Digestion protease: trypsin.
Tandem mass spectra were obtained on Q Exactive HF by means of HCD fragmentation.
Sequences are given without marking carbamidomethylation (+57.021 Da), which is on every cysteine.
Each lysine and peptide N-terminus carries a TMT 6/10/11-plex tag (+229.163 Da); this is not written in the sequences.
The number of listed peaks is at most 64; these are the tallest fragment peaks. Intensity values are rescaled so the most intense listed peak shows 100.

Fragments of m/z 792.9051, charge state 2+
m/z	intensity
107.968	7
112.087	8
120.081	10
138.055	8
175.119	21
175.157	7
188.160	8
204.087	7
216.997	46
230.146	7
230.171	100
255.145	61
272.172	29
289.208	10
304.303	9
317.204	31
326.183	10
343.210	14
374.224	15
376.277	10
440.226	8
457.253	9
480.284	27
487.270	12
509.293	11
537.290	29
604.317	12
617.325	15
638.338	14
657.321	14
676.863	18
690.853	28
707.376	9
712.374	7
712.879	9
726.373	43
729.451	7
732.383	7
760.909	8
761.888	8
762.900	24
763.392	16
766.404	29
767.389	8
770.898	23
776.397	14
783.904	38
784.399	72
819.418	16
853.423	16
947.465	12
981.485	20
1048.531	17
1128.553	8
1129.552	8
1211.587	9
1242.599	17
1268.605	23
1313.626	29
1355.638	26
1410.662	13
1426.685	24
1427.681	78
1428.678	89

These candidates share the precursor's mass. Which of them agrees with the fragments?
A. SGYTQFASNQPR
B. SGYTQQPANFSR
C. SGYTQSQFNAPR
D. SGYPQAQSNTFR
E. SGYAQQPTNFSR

The answer is C, SGYTQSQFNAPR.

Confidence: near certain, 99%
Explained peaks:
y1 175.119
y2 272.172
y3 343.210
y4 457.253
y5 604.317
y6 732.383
y7 819.418
y8 947.465
y9 1048.531
y10 1211.587
y11 1268.605
b1 317.204
b2 374.224
b3 537.290
b4 638.338
b5 766.404
b6 853.423
b7 981.485
b8 1128.553
b9 1242.599
b10 1313.626
y2-NH3 255.145
y3-NH3 326.183
y4-NH3 440.226
a1 289.208
a3 509.293
prec-H2O^2 783.904
prec-NH3^2 784.399
immonium R-NH3 112.087
immonium F 120.081
cleaved tag 230.171
b8 M+1 1129.552